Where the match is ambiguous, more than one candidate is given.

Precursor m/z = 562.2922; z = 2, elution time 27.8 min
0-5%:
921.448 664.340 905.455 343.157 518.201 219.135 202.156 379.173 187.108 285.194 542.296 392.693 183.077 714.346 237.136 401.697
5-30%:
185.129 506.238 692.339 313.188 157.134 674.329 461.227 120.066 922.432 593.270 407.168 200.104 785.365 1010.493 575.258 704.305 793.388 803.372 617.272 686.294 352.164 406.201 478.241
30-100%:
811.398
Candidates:
  IAQPGDHVSVT	0.99
Modifications: none; Intensity explained: 73%; Organism: Homo sapiens; Observed mass: 1122.570 Da
Labelled peaks: 120.066 = y1; 157.134 = a2; 185.129 = b2; 187.108 = internal-VS; 200.104 = internal-AQ; 219.135 = y2; 237.136 = internal-HV; 285.194 = a3; 313.188 = b3; 352.164 = internal-DHV; 406.201 = y8(2+); 407.168 = internal-PGDH; 461.227 = y9-H2O(2+); 506.238 = internal-PGDHV; 542.296 = y5; 593.270 = internal-PGDHVS; 714.346 = y7; 793.388 = y8-H2O; 811.398 = y8; 905.455 = b9; 921.448 = y9-H2O; 922.432 = y9-NH3; 1010.493 = y10

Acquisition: Species: Homo sapiens. Dissociation method: HCD.